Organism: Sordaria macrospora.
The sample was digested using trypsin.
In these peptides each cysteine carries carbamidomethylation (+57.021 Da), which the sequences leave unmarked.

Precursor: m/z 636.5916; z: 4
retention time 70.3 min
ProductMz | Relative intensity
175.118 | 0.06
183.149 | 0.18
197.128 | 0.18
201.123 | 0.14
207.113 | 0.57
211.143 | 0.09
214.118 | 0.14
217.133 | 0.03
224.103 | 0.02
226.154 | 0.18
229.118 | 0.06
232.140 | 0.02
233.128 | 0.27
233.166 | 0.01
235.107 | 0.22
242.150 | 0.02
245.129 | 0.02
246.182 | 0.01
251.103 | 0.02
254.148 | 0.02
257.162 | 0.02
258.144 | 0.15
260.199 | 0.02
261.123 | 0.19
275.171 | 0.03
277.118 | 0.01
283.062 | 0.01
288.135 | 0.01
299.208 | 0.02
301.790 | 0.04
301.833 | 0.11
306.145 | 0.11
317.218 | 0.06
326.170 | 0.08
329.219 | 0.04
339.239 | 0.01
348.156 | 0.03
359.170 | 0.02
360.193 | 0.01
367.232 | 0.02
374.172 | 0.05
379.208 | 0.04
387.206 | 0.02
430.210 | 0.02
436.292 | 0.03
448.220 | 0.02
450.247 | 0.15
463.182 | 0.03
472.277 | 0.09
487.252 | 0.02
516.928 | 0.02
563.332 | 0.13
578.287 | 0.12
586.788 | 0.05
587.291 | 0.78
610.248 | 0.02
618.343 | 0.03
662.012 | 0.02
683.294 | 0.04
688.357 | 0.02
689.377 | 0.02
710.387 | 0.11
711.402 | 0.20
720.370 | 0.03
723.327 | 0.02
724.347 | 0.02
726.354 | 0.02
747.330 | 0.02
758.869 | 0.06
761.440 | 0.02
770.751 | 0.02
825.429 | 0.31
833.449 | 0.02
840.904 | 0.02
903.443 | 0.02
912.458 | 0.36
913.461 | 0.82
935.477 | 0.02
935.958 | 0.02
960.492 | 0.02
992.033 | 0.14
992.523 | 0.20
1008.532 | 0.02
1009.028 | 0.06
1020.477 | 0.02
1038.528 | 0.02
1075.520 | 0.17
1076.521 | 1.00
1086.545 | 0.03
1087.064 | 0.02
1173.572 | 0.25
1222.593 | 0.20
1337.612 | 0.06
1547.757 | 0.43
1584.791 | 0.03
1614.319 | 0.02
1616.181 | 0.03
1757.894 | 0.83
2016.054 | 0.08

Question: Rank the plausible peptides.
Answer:
- SFAAAIPKPLPIDANPDFEAFRR - 0.99

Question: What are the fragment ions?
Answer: y1 175.118 | y4^2 275.171 | y6 825.429 | y10 1222.593 | y11 1337.612 | y13 1547.757 | y15 1757.894 | y17^2 992.033 | b2 235.107 | b3 306.145 | b5 448.220 | y8-NH3 1020.477 | b3-H2O 288.135 | b4-H2O 359.170 | b5-H2O 430.210 | a2 207.113 | internal AAA 214.118 | internal PID 326.170 | internal IPK 339.239 | internal FEA 348.156 | internal IPKP 436.292 | internal DFEA 463.182

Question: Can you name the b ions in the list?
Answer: b2, b3 and b5.

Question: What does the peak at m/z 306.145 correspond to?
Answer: It is b3 at m/z 306.145: the first 3 residues (SFA), charge 1+.

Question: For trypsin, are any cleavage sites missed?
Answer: 1 skipped, after R22.